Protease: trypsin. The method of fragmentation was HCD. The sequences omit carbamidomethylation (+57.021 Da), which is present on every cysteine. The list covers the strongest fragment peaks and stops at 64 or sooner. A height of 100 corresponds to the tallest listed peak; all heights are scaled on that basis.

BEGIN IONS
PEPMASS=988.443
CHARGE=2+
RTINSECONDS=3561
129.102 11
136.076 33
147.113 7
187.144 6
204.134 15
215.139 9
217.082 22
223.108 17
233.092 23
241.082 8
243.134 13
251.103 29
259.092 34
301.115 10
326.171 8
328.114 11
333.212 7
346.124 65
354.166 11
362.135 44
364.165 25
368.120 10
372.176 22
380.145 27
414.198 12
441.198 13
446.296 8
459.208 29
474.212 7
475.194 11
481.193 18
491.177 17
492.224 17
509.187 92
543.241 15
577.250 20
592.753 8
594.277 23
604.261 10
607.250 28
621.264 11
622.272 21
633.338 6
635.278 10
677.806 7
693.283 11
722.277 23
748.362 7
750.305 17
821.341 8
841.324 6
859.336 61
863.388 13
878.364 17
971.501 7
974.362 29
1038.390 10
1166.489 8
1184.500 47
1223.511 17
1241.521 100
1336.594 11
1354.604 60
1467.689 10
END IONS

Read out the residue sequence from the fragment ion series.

Taking the precursor at m/z 988.443 with its charge of 2+, we get a neutral mass of 1974.871 Da.

The y-ion series, read from the C-terminus, with a start of 19.018 (water plus a proton):
y1 147.113: +128.095 = K
y2 204.134: +57.021 = G
y3 364.165: +160.031 = C(+57.02)
y4 492.224: +128.059 = Q
y5 607.250: +115.026 = D
y6 722.277: +115.027 = D
y7 859.336: +137.059 = H
y8 974.362: +115.026 = D
y10 1184.500: +210.138 = a gap, perhaps L/I + P
y11 1241.521: +57.021 = G
y12 1354.604: +113.083 = L/I
y13 1467.689: +113.085 = L/I
How far from the last y ion to MH+? 508.19 = a gap, left open

From a start of one proton (1.007), the b ions read from the N-terminal end:
b2 251.103: +250.096 = a gap, perhaps S + Y
b3 380.145: +129.042 = E
b4 509.187: +129.042 = E
b5 622.272: +113.085 = L/I

These singly charged ions give only part of the sequence: [250.096 Da]EELLG[210.138 Da]DHDDQCGK. Leu and Ile weigh the same, so both are written L.

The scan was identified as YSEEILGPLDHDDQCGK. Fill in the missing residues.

The gap of 250.096 is YS, calculated 250.095.
The gap of 210.138 is PL, calculated 210.137.
Calculated mass 1974.863 Da; observed 1974.871 Da.

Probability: 99%
Peak labels: 147.113 -> y1 | 204.134 -> y2 | 364.165 -> y3 | 492.224 -> y4 | 607.250 -> y5 | 722.277 -> y6 | 859.336 -> y7 | 974.362 -> y8 | 1184.500 -> y10 | 592.753 -> y10^2 | 1241.521 -> y11 | 621.264 -> y11^2 | 1354.604 -> y12 | 677.806 -> y12^2 | 1467.689 -> y13 | 863.388 -> y15^2 | 251.103 -> b2 | 380.145 -> b3 | 509.187 -> b4 | 622.272 -> b5 | 129.102 -> y1-H2O | 474.212 -> y4-H2O | 475.194 -> y4-NH3 | 841.324 -> y7-H2O | 1166.489 -> y10-H2O | 1223.511 -> y11-H2O | 1336.594 -> y12-H2O | 233.092 -> b2-H2O | 362.135 -> b3-H2O | 491.177 -> b4-H2O | 604.261 -> b5-H2O | 878.364 -> b15-NH3^2 | 223.108 -> a2 | 481.193 -> a4 | 594.277 -> a5 | 215.139 -> EI-CO internal | 217.082 -> SE internal | 241.082 -> EE-H2O internal | 243.134 -> EI internal | 259.092 -> EE internal | 326.171 -> PLD internal | 328.114 -> SEE-H2O internal | 346.124 -> SEE internal | 354.166 -> EEI-H2O internal | 368.120 -> DHD internal | 372.176 -> EEI internal | 459.208 -> SEEI internal | 693.283 -> PLDHDD internal | 136.076 -> imm. Y